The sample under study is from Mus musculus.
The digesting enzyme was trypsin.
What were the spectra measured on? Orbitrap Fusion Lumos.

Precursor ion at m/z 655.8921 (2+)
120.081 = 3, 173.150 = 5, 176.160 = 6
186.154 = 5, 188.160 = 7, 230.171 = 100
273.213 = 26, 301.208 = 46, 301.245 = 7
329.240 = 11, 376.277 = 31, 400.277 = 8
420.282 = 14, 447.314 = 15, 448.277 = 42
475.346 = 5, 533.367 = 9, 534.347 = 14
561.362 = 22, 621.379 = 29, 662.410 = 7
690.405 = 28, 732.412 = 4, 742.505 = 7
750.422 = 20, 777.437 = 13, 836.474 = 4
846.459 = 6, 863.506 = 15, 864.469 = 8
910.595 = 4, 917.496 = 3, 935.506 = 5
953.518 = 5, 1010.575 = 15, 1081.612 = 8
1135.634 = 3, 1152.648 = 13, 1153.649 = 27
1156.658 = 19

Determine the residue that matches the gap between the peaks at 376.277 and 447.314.
The match is alanine (A): gap 71.037, residue mass 71.037.

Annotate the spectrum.
376.277: y1 +K[TMT6plex], 447.314: y2 +A, 534.347: y3 +S, 621.379: y4 +S, 750.422: y5 +E, 863.506: y6 +L, 1010.575: y7 +F, 301.208: b1 +[TMT6plex]-A, 448.277: b2 +F, 561.362: b3 +L, 690.405: b4 +E, 777.437: b5 +S, 864.469: b6 +S, 935.506: b7 +A, 732.412: y5-H2O, 846.459: b6-H2O, 917.496: b7-H2O, 273.213: a1, 420.282: a2, 533.367: a3, 662.410: a4, 836.474: a6, 120.081: imm. F, 230.171: tag ion

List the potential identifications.
1. [TMT6plex]-AFLESSAK[TMT6plex], probability 99%

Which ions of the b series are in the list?
b1, b2, b3, b4, b5, b6 and b7.

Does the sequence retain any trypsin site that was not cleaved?
No site was missed.

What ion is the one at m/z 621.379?
m/z 621.379 is assigned as y4, that is, the last 4 residues (SSAK), charge 1+.